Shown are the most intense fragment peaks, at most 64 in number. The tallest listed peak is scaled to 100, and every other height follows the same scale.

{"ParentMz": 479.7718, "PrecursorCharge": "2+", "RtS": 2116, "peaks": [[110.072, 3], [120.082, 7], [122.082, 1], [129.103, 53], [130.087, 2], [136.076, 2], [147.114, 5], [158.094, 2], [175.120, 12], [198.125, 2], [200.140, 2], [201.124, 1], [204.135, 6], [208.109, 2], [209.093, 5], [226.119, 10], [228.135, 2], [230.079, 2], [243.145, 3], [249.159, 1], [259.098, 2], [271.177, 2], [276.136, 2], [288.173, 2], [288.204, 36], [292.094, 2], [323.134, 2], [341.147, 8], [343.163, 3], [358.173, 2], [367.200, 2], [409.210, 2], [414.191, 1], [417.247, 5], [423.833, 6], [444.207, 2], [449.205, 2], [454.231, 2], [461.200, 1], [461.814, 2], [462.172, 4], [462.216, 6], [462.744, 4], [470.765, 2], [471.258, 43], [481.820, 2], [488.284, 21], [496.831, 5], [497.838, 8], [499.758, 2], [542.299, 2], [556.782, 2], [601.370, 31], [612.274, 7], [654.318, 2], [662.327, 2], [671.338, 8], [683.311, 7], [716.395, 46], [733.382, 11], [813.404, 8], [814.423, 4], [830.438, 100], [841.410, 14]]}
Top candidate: KNDLAELR
Confidence: 0.99
Mods: none
Elemental formula: C40H71N13O14
Theoretical neutral mass: 957.5243 Da
Mass error: +4.9 ppm
Explained intensity: 62%
Bonds covered: 7 of 7
Protein match: Protein FAM200C (FAM200C, Q8IZ13)
Marked peaks: y1 175.12 | y2 288.20 | y3 417.25 | y4 488.28 | y5 601.37 | y6 716.40 | y7 830.44 | b2 243.15 | b3 358.17 | b4 471.26 | b5 542.30 | b6 671.34 | y1-NH3 158.09 | y2-NH3 271.18 | b2-NH3 226.12 | b3-NH3 341.15 | b4-NH3 454.23 | b6-NH3 654.32 | precursor-H2O²⁺ 470.77 | int. ND 230.08 | int. NDL 343.16

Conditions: The sample was obtained from Homo sapiens. Method used for fragmentation: HCD.